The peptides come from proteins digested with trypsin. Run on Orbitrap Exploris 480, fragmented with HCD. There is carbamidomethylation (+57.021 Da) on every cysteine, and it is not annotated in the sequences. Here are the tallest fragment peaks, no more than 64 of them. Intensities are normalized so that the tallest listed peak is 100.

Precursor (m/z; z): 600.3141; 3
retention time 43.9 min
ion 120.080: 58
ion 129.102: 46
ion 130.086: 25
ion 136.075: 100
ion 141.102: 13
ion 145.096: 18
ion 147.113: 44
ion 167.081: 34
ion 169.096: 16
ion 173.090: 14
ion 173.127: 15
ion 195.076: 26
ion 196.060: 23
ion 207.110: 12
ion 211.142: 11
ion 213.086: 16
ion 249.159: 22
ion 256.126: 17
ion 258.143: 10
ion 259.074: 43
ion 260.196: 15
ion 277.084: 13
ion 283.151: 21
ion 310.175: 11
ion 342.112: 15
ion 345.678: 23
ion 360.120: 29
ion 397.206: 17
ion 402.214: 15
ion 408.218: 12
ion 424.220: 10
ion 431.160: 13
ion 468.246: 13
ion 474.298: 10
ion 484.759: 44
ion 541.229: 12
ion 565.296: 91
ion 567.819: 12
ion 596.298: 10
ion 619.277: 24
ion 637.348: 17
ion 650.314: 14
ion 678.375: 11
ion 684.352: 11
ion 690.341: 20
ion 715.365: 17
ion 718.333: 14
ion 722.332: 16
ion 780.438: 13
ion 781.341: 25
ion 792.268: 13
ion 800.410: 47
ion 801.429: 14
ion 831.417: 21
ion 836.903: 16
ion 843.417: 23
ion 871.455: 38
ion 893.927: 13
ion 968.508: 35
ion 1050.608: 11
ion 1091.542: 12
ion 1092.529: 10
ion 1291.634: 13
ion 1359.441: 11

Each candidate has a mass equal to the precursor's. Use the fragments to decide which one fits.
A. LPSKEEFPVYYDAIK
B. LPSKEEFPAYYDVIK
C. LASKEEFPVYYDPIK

B (LPSKEEFPAYYDVIK).

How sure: 99%
Peak assignments: 120.08 imm. F; 129.10 y(1)-H2O; 130.09 y(1)-NH3; 136.08 imm. Y; 147.11 y(1); 211.14 b(2); 260.20 y(2); 310.18 y(5)-H2O^2; 474.30 y(4); 484.76 y(8)^2; 541.23 internal YYDV; 637.35 y(5); 684.35 b(6); 718.33 internal PSKEEF; 800.41 y(6); 831.42 b(7); 843.42 y(14)^2; 871.46 y(7); 968.51 y(8)